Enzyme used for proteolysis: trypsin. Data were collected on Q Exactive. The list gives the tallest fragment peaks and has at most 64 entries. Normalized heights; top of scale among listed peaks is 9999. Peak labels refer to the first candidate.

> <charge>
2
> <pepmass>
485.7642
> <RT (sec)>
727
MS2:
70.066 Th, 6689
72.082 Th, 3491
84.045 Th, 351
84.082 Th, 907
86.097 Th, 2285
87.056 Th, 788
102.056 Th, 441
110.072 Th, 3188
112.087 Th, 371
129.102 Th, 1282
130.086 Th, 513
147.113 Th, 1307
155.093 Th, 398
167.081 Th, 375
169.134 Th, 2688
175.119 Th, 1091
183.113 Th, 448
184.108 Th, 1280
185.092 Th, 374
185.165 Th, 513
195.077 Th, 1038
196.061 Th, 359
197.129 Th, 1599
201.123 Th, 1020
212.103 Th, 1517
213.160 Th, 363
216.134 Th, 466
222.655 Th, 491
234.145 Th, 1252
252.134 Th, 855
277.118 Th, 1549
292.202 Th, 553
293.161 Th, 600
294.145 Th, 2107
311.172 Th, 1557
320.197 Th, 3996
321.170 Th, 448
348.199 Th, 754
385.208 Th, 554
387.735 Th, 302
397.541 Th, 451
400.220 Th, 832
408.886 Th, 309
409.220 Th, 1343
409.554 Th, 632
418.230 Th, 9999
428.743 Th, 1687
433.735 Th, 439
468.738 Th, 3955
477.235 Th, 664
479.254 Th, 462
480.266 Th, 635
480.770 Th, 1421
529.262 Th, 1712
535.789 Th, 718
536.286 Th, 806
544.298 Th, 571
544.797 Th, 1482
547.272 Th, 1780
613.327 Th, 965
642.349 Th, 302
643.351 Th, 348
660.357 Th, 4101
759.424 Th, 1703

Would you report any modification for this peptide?
No reportable modification.

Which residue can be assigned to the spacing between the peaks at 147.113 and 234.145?
Peak-to-peak difference 87.032; matches serine (S), residue mass 87.032.

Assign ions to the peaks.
{"147.113": "y1 +K", "234.145": "y2 +S", "418.230": "y4 +PS", "547.272": "y5 +E", "660.357": "y6 +L", "759.424": "y7 +V", "428.743": "y8^2+ +P", "212.103": "b2 +NP", "311.172": "b3 +V", "129.102": "y1-H2O", "130.086": "y1-NH3", "216.134": "y2-H2O", "400.220": "y4-H2O", "529.262": "y5-H2O", "642.349": "y6-H2O", "195.077": "b2-NH3", "293.161": "b3-H2O", "294.145": "b3-NH3", "87.056": "a1", "184.108": "a2", "167.081": "int PS-H2O", "169.134": "int PV-CO", "185.092": "int PS", "185.165": "int VL-CO", "197.129": "int PV", "213.160": "int VL", "70.066": "immonium P", "72.082": "immonium V", "84.045": "immonium E-H2O", "84.082": "immonium K-NH3", "86.097": "immonium L/I", "102.056": "immonium E"}

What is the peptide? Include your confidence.
NPVLEPSSK
Estimated confidence: high, 99%
Could also be: none